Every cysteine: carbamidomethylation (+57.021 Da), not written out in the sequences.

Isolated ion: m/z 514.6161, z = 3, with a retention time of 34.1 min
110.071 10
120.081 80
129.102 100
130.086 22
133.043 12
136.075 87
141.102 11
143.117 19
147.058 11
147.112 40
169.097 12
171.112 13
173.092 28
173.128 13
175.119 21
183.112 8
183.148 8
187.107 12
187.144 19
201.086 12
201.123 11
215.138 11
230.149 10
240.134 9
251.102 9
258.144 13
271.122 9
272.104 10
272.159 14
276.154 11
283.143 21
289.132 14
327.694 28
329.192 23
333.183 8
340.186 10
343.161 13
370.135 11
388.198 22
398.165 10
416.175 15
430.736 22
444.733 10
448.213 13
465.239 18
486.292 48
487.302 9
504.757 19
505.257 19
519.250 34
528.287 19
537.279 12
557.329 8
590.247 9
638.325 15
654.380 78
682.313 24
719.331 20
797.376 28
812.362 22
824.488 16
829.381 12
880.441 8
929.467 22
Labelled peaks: [(129.102, "y1-H2O"), (654.380, "y6"), (486.292, "y4"), (147.112, "y1"), (327.694, "y6(2+)"), (130.086, "y1-NH3"), (388.198, "b3"), (824.488, "y8"), (289.132, "b2"), (258.144, "y2-H2O"), (133.043, "a1"), (276.154, "y2"), (444.733, "b8(2+)"), (340.186, "int PIE"), (272.104, "b2-NH3"), (271.122, "b2-H2O"), (557.329, "y5")]
Putative IDs:
* CKVSN[+0.9840]KGLPAPIEK	very strong, 98%
Modified residues: deamidation on N5; Error: -1.2 ppm; Protein's organism: Homo sapiens; Precursor neutral mass: 1540.826 Da; Residues the ladder does not order: C1-K2, S4-K6, G7-L8, P11-I12

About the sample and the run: Sample origin: Homo sapiens. Serum IgG affinity-purified on desmoglein (Dsg1/Dsg3); bound and unbound fractions, heavy chains analysed, digested and run by LC-MS/MS on a Q Exactive Plus. The peptides come from proteins digested with trypsin. For these spectra the fragmentation method was HCD.